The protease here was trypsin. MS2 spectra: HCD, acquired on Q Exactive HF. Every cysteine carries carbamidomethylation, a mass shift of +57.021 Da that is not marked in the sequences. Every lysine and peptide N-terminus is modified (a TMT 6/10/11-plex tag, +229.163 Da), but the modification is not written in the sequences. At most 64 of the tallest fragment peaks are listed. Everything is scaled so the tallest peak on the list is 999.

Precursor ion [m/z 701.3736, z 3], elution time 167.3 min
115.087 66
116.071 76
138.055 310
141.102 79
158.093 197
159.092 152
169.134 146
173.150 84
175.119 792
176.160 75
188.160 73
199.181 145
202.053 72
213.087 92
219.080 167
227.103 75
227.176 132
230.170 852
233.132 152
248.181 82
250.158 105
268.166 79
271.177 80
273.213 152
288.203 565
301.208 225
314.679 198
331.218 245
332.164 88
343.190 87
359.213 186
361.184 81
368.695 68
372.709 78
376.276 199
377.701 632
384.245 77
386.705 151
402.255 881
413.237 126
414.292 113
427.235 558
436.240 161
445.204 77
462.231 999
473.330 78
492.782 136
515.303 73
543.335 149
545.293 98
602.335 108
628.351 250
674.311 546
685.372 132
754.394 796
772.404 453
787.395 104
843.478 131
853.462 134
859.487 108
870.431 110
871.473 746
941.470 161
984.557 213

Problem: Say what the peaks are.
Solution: 462.23 y4; 402.26 b2; 230.17 intact tag; 754.39 b6-H2O; 175.12 y1; 871.47 b7; 674.31 y6; 772.40 b6; 628.35 b4; 331.22 b1; 984.56 b8; 158.09 y1-NH3; 219.08 internal AM(+15.99); 941.47 y9-CH4SO; 199.18 internal IL-CO; 853.46 b7-H2O; 227.18 internal IL; 685.37 b5; 843.48 a7; 870.43 y8-CH4SO; 787.40 y7; 213.09 internal PD; 332.16 internal LAM(+15.99); 361.18 y3; 384.25 b2-H2O; 445.20 y4-NH3; 227.10 internal PE

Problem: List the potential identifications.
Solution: TAPEGSVILAM(+15.99)LPDTGER (99%)

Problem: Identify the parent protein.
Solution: Tryptophan synthase beta chain-like PALP domain-containing protein (EHUX00137_LOCUS17614, A0A7S3SB86), residues 339 to 356 (other genes whose proteins hold it: 1).

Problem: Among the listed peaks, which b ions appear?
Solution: b1, b2, b4, b5, b6, b7 and b8.

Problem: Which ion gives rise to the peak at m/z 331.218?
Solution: The annotation at m/z 331.218 is b1, which stands for the first residue (T), charge 1+.